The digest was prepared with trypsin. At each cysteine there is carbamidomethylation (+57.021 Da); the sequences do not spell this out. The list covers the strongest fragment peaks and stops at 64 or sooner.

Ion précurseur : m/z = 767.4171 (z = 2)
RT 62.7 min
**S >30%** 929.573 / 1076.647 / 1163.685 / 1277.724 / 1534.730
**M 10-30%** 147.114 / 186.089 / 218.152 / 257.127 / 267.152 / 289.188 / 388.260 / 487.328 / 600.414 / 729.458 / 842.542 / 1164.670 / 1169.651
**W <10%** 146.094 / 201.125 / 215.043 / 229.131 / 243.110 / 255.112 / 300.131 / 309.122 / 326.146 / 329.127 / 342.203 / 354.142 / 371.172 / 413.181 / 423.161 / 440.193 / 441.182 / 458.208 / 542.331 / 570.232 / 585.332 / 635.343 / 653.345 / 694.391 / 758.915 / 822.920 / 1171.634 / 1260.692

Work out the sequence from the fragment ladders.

From precursor m/z 767.4171 and charge 2+, the neutral mass comes to 1532.820 Da.

The y ions, taken from the C-terminus, build up from water plus a proton (19.018):
y1 147.114: +128.096 = K
y2 218.152: +71.038 = A
y3 289.188: +71.036 = A
y4 388.260: +99.072 = V
y5 487.328: +99.068 = V
y6 600.414: +113.086 = L/I
y7 729.458: +129.044 = E
y8 842.542: +113.084 = L/I
y9 929.573: +87.031 = S
y10 1076.647: +147.074 = F
y11 1163.685: +87.038 = S
y12 1277.724: +114.039 = N
MH+ exceeds the last y ion by 256.10, corresponding to perhaps Q + Q

b ions in order from the N-terminus, measured from a proton (1.007):
b(n) 257.127: +256.120 = perhaps Q + Q
b(n) 371.172: +114.045 = N
b(n) 458.208: +87.036 = S

The steps fix [256.120]NSFSLELVVAAK, where a mass stands for residues that they leave open. Read L as L or I.

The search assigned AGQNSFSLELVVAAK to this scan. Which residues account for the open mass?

256.120: AGQ, 256.117 by calculation
The peptide's calculated mass is 1532.820 Da.

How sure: 0.99
Peaks accounted for:
147.114 → y1
218.152 → y2
289.188 → y3
388.260 → y4
487.328 → y5
600.414 → y6
729.458 → y7
842.542 → y8
929.573 → y9
1076.647 → y10
1163.685 → y11
1277.724 → y12
257.127 → b3
371.172 → b4
458.208 → b5
201.125 → y2-NH3
1260.692 → y12-NH3
694.391 → y13-H2O²⁺
354.142 → b4-NH3
440.193 → b5-H2O
441.182 → b5-NH3
229.131 → a3
758.915 → p-NH3²⁺
186.089 → internal-GQ
243.110 → internal-QN
300.131 → internal-GQN
342.203 → internal-ELV